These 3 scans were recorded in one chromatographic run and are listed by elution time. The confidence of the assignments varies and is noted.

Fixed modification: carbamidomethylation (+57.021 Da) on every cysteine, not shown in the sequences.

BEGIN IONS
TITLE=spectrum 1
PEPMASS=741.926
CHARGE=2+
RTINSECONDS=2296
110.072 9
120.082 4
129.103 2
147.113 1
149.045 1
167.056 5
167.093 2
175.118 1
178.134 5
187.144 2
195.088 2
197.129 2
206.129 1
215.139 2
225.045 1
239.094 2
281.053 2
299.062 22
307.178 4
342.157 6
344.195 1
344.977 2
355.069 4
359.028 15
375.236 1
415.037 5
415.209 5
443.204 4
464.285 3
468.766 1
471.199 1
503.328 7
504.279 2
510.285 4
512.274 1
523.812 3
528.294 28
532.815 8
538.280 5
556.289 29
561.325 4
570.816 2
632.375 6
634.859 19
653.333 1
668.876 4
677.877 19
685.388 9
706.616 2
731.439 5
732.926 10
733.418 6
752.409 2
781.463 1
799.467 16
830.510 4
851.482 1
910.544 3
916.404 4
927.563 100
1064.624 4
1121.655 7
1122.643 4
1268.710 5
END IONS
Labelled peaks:
  147.11 y1 +K
  503.33 y4 +SLR
  632.38 y5 +E
  731.44 y6 +V
  830.51 y7 +V
  927.56 y8 +P
  464.29 y8++
  1064.62 y9 +H
  532.82 y9++
  1121.66 y10 +G
  561.33 y10++
  1268.71 y11 +F
  634.86 y11++
  685.39 y12++ +T
  215.14 b2 +IT
  556.29 b5 +FGH
  653.33 b6 +P
  752.41 b7 +V
  851.48 b8 +V
  668.88 b12++
  129.10 y1-H2O
  910.54 y8-NH3
  523.81 y9-H2O++
  197.13 b2-H2O
  344.20 b3-H2O
  538.28 b5-H2O
  187.14 a2
  528.29 a5
  732.93 p-H2O++
  733.42 p-NH3++
  167.09 int GH-CO
  195.09 int GH
  342.16 int FGH
  443.20 int TFGH
  512.27 int PVVES
  110.07 H immonium
  120.08 F immonium
Potential peptides:
1. ITFGHPVVESLRK 99%
Chemical formula: C68H111N19O18; Monoisotopic mass: 1481.8354 Da; Precursor neutral mass: 1481.837 Da

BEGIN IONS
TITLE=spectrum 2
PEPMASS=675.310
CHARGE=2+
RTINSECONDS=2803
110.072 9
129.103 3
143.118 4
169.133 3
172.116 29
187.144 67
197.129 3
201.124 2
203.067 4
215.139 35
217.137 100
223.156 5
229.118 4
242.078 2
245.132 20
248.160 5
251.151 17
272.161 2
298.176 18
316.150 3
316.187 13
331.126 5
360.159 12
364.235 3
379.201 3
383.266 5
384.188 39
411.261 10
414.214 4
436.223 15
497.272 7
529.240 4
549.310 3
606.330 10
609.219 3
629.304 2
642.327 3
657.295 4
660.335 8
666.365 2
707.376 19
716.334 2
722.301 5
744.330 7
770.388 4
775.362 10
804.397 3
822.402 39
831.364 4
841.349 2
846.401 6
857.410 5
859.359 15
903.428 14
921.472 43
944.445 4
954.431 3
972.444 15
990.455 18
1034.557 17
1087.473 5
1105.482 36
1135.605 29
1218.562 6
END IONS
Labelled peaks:
  384.19 y3 +HLD
  497.27 y4 +L
  660.34 y5 +Y
  775.36 y6 +D
  846.40 y7 +A
  903.43 y8 +G
  990.46 y9 +S
  1105.48 y10 +D
  1218.56 y11 +L
  245.13 b2 +ML
  360.16 b3 +D
  229.12 y2-H2O
  642.33 y5-H2O
  972.44 y9-H2O
  1087.47 y10-H2O
  217.14 a2
  316.15 int LDS
  331.13 int DSGA
  364.24 int LHL
  414.21 int YLH
  529.24 int DYLH
  110.07 H immonium
Potential peptides:
1. MLDSGADYLHLD 99%
Chemical formula: C58H88N14O21S; Monoisotopic mass: 1348.5969 Da; Precursor neutral mass: 1348.605 Da

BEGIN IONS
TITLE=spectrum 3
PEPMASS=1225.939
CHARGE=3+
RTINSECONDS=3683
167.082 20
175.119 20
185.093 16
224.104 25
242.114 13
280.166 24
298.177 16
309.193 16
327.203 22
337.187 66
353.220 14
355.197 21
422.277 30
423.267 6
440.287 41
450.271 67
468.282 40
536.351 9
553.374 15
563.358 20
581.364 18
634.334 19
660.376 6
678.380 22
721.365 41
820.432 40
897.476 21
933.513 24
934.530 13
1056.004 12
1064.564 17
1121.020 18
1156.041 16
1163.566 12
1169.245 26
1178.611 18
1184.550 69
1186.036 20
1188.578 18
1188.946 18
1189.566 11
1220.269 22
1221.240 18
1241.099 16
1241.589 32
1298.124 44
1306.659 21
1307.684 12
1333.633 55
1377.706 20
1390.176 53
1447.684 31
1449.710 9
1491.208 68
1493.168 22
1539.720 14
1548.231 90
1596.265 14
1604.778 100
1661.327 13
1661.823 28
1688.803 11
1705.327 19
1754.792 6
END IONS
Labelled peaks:
  1156.04 y20++
  1184.55 y21++ +G
  1241.10 y22++ +L
  1298.12 y23++ +N
  1333.63 y24++ +A
  1390.18 y25++ +L
  1447.68 y26++ +D
  1491.21 y27++ +S
  1548.23 y28++ +N
  1604.78 y29++ +L
  1661.33 y30++ +I
  1169.25 y32+++ +PS
  355.20 b4
  468.28 b5 +I
  581.36 b6 +L
  897.48 b9 +NSD
  1539.72 y28-NH3++
  1596.27 y29-NH3++
  337.19 b4-H2O
  450.27 b5-H2O
  563.36 b6-H2O
  678.38 b7-NH3
  1064.56 b11-NH3
  1178.61 b12-NH3
  553.37 a6
  1220.27 p-NH3+++
  185.09 int PS
  224.10 int GPS-H2O
  242.11 int GPS
  1661.82 y30++ iso1
Potential peptides:
1. IGPSILNSDLANLGAKCLQM(+15.99)LDSGADYLHLDVMD 65%
2. IGPSILNSDLANLGAKCLQMLDSGADYLHLDVM(+15.99)D 25%
Precursor neutral mass: 3674.795 Da

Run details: Sampled organism(s): Homo sapiens. Frag. method: HCD.